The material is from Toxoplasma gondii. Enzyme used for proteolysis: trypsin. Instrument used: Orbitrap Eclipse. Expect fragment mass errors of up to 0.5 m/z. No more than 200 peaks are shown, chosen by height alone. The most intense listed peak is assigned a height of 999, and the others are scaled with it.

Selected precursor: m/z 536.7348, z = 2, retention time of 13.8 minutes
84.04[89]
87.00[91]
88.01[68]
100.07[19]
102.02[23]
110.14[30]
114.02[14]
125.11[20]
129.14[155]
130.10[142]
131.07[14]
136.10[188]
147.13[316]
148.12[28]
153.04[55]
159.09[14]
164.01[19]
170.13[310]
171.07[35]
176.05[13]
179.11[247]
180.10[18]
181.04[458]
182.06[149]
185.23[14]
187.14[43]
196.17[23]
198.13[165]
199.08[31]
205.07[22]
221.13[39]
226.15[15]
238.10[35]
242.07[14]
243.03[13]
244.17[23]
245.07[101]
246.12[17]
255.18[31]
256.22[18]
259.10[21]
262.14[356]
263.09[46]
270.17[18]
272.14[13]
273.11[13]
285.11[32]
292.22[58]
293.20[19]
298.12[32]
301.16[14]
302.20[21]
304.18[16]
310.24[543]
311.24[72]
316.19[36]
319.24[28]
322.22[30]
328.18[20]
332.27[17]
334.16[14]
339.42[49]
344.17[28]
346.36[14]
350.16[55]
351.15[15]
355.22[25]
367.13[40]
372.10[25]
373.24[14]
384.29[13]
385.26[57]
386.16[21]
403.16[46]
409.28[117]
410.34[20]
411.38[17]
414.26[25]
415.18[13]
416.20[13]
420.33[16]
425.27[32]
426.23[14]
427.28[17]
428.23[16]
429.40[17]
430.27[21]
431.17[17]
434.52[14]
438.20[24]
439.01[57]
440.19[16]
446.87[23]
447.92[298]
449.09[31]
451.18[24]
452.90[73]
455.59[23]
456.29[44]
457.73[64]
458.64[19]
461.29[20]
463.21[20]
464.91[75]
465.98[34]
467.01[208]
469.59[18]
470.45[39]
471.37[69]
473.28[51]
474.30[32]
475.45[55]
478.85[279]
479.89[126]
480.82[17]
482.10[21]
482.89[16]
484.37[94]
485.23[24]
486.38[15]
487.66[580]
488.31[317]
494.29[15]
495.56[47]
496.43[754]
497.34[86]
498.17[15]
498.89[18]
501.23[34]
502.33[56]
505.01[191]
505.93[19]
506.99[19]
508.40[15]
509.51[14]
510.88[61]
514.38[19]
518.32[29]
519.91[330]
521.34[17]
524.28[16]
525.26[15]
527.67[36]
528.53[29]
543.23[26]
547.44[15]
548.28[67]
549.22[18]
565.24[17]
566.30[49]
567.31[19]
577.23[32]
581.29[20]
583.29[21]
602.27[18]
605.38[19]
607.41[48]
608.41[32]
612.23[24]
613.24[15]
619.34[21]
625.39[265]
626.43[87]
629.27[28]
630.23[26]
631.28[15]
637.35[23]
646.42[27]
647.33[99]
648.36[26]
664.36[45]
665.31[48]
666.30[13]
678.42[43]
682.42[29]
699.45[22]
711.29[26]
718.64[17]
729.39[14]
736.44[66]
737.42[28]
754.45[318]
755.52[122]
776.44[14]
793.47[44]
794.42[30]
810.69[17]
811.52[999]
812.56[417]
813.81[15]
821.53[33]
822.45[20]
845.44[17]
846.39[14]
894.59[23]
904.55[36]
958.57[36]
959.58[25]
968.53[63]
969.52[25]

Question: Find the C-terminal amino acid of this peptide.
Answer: Lysine, written K.

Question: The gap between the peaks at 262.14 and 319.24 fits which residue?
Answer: A gap of 57.10 fits glycine (G), residue mass 57.02.

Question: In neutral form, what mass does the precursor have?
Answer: 1071.455 Da, from (m/z − 1.00728) × 2.

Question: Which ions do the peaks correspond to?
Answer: 147.13 is y1; 310.24 is y2; 409.28 is y3; 496.43 is y4; 625.39 is y5; 754.45 is y6; 811.52 is y7; 958.57 is y8; 262.14 is b2; 319.24 is b3; 577.23 is b5; 664.36 is b6; 129.14 is y1-H2O; 292.22 is y2-H2O; 607.41 is y5-H2O; 736.44 is y6-H2O; 793.47 is y7-H2O; 244.17 is b2-H2O; 245.07 is b2-NH3; 302.20 is b3-NH3; 430.27 is b4-H2O; 647.33 is b6-NH3; 87.00 is a1; 136.10 is immonium Y; 410.34 is y3+i; 497.34 is y4+i; 626.43 is y5+i; 648.36 is b6-NH3+i; 755.52 is y6+i; 812.56 is y7+i; 959.58 is y8+i

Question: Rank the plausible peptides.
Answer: NM[Oxidation]GEESVYK
Assignment confidence: firm, 99%

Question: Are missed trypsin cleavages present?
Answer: No.

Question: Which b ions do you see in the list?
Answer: b2, b3, b5 and b6.